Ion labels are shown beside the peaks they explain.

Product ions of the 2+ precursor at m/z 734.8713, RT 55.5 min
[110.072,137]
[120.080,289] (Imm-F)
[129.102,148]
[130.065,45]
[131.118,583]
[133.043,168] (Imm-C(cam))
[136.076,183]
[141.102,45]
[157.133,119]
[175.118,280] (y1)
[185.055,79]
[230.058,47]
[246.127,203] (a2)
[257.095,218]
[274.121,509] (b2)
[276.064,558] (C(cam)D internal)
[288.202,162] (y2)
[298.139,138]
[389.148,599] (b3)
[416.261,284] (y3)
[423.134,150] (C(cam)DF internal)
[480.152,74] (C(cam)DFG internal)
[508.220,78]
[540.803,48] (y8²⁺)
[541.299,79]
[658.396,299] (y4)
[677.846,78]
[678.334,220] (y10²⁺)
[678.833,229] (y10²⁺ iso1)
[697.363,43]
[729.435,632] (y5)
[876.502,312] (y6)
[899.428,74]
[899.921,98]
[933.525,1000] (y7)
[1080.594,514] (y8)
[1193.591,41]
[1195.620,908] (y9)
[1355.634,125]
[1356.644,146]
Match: IC(cam)DFGFAK(gg)QLR (secure)
Modifications: carbamidomethylation on C2 and a diglycine remnant of ubiquitin on K8
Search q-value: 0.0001
Neutral mass: 1467.728 Da

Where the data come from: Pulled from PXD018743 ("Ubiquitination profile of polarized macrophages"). Derived from Mus musculus. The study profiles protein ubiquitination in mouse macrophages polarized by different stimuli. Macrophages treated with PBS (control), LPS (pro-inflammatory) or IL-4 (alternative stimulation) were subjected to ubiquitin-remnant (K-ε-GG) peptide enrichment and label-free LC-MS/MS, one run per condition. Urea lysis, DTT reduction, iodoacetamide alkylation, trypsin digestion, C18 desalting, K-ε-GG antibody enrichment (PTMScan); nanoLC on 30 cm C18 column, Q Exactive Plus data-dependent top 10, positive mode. The sample: material: macrophages; treatment: vehicle (PBS); extract: K-ε-GG ubiquitin remnant peptide enrichment. Proteins were digested with trypsin. Precursors were fragmented using HCD.